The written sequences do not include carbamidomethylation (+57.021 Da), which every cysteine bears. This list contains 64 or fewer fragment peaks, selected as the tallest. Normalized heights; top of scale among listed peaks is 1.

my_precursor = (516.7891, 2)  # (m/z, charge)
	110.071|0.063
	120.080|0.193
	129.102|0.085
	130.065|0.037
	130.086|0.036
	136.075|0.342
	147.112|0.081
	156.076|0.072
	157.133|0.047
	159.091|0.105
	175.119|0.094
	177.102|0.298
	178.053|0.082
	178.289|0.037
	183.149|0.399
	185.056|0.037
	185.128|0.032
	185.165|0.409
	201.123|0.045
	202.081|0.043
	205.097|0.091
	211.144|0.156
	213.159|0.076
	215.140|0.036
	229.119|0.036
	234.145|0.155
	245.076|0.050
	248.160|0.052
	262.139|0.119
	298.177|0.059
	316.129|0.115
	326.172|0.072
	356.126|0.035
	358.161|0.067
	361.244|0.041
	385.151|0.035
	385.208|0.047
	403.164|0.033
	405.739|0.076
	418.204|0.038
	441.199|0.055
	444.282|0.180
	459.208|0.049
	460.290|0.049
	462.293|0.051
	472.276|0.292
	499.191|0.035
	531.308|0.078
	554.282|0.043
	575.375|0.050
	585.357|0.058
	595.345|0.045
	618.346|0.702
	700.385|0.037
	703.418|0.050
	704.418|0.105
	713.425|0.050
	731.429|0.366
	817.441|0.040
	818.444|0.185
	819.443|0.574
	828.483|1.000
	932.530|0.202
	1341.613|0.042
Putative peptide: GFPLSSPISK
Conf.: 0.99
Formula: C48H77N11O14
Theoretical neutral mass: 1031.5651 Da
Share of listed intensity explained: 50%
Species: Mus musculus
Measured neutral mass: 1031.564 Da
Matched peaks: {"120.080": "immonium F", "129.102": "y1-H2O", "130.086": "y1-NH3", "147.112": "y1", "177.102": "a2", "183.149": "int. PL-CO", "201.123": "int. LS", "205.097": "b2", "211.144": "int. PL", "234.145": "y2", "298.177": "int. PLS", "385.208": "int. PLSS", "405.739": "y8-H2O 2+", "444.282": "y4", "531.308": "y5", "595.345": "int. PLSSPI", "618.346": "y6", "713.425": "y7-H2O", "731.429": "y7", "828.483": "y8"}

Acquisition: The sample was sourced from Mus musculus. Mouse spermatogonial stem cells were differentiated in vitro for 48 h by co-culture with testicular somatic cells, and lysates were used for pull-down with biotinylated histone H3 peptides. Unmodified H3, H3K9me2 and H3S10ph peptide baits (three replicates each) were compared to identify modification-specific binding proteins. Conditions of this sample: strain: EGFP-SSC cell line; material: spermatogonial stem cell lysate; time: 48 h differentiation co-culture; extract: biotin-streptavidin peptide pull-down, on-bead digest. Proteins were digested with trypsin. These spectra were measured on Orbitrap Fusion Lumos. Fragments with a clear isotope pattern were recalculated as singly charged ions.